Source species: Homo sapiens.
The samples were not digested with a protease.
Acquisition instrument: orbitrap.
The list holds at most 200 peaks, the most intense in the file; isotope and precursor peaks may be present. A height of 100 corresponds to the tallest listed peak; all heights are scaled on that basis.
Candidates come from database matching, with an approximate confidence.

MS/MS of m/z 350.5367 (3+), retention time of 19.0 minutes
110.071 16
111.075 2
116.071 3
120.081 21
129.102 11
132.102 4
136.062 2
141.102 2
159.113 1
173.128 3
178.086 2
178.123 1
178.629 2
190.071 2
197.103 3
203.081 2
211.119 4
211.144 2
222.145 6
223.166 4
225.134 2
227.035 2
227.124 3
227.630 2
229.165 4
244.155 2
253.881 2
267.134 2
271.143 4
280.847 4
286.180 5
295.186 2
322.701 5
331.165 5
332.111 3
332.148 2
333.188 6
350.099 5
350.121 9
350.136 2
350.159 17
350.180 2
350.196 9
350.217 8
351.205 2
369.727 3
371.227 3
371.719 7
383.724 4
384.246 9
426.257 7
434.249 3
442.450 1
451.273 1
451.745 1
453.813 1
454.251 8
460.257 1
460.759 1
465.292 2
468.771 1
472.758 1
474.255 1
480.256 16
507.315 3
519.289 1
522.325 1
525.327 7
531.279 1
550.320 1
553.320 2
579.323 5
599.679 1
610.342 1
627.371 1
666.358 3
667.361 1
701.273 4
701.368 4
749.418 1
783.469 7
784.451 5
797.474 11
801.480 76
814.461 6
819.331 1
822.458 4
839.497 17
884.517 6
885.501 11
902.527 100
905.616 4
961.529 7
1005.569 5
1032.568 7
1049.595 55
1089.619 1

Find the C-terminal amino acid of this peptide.
Residue: phenylalanine (F).

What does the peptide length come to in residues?
The peptide has 9 residues.

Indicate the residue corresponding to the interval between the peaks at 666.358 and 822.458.
Gap 156.100: arginine (R), residue mass 156.101.

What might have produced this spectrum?
ARRSVGRTF - 99%

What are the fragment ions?
* 120.081 = immonium F
* 211.119 = b2-NH3+
* 227.630 = b4-NH3++
* 267.134 = y2+
* 383.724 = b7-NH3++
* 384.246 = b3+
* 434.249 = b8-NH3++
* 454.251 = b4-NH3+
* 480.256 = y4+
* 553.320 = b5-NH3+
* 579.323 = y5+
* 610.342 = b6-NH3+
* 627.371 = b6+
* 666.358 = y6+
* 667.361 = y6+ isotope
* 783.469 = b7+
* 822.458 = y7+
* 884.517 = b8+
* 961.529 = y8-NH3+
* 1049.595 = precursor+

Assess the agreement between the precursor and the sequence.
Calculated m/z: 350.5369; error: -0.7 ppm.

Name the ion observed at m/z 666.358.
Identity of m/z 666.358: y6+ - the last 6 residues (SVGRTF), charge 1+.

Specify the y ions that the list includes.
y2, y4, y5, y6 and y7.